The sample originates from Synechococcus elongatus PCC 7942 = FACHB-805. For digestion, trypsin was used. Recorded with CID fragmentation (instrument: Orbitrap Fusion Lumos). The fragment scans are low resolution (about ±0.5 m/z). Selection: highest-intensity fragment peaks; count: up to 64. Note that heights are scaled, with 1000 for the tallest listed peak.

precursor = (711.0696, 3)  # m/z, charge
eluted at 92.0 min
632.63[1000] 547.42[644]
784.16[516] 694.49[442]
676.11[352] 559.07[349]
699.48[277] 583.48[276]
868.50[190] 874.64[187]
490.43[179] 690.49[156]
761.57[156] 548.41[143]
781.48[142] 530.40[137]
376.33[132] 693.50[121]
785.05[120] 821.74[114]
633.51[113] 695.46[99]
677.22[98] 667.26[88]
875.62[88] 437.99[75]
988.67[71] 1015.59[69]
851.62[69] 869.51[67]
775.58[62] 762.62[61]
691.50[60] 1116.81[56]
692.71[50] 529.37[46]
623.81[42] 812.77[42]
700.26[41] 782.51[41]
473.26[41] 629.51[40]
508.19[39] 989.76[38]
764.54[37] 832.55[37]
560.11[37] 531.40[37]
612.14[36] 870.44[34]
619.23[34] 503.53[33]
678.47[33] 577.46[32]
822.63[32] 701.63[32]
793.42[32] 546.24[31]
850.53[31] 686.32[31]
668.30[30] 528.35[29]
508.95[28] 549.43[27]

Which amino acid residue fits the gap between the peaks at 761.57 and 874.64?
Gap of 113.07 observed, consistent with residue mass 113.08 for leucine or isoleucine (L/I).

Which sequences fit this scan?
1) (+229.16)-YALIALNQFSSFGNK(+229.16) (99%)

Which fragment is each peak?
376.33 y1 | 490.43 y2 | 529.37 y3-18 | 530.40 y3-17 | 531.40 y3-17 isotope | 547.42 y3 | 548.41 y3 isotope | 559.07 b8(2+) | 577.46 b3 | 629.51 y9(2+) | 632.63 b9(2+) | 676.11 b10(2+) | 690.49 b4 | 691.50 b4 isotope | 694.49 y4 | 695.46 y4 isotope | 761.57 b5 | 762.62 b5 isotope | 781.48 y5 | 782.51 y5 isotope | 784.16 b12-18(2+) | 821.74 b13(2+) | 850.53 y6-18 | 868.50 y6 | 874.64 b6 | 875.62 b6 isotope | 988.67 b7 | 989.76 b7 isotope | 1015.59 y7 | 1116.81 b8

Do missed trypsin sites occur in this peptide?
Zero.